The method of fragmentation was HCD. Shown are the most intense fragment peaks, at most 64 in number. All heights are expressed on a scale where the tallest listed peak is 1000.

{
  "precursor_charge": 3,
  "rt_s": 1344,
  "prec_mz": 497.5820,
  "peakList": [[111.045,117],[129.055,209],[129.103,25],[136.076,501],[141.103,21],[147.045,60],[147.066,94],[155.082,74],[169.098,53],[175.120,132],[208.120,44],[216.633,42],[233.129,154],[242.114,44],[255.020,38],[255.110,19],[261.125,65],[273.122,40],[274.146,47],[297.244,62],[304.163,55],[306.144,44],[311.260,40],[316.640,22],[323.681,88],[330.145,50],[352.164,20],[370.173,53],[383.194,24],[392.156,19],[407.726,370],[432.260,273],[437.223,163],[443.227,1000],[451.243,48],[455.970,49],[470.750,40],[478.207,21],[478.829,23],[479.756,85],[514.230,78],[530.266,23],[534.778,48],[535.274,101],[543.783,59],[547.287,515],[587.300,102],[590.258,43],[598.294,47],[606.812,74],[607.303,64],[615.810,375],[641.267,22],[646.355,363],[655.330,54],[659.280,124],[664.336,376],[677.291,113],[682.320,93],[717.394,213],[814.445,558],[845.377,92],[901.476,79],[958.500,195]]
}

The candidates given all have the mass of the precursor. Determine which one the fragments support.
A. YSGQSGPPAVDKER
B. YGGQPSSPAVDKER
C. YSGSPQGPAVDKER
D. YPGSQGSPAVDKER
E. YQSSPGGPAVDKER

The peptide is YPGSQGSPAVDKER (D). Looking at matched b and y ions, we get 14 for A, 18 for B, 14 for C, 23 for D and 14 for E.

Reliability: 99%
Peak annotations: {"Y immonium": 136.076, "int. PA-CO": 141.103, "int. PG": 155.082, "int. PA": 169.098, "y1": 175.120, "y3-NH3 2+": 208.120, "y3 2+": 216.633, "a2": 233.129, "int. PGS": 242.114, "int. GSQ-H2O": 255.110, "b2": 261.125, "int. GSQ": 273.122, "y4 2+": 274.146, "y2": 304.163, "y5 2+": 323.681, "int. GSQG": 330.145, "int. PGSQ": 370.173, "int. PAVD": 383.194, "y7 2+": 407.726, "y3": 432.260, "y13 3+": 443.227, "y8 2+": 451.243, "y9-H2O 2+": 470.750, "y9 2+": 479.756, "int. PGSQGS": 514.230, "y10-H2O 2+": 534.778, "y10-NH3 2+": 535.274, "y10 2+": 543.783, "y4": 547.287, "y11 2+": 587.300, "b6": 590.258, "y12-NH3 2+": 607.303, "y12 2+": 615.810, "y5": 646.355, "y13-H2O 2+": 655.330, "b7-H2O": 659.280, "y13 2+": 664.336, "b7": 677.291, "y6": 717.394, "y7": 814.445, "b9": 845.377, "y8": 901.476, "y9": 958.500}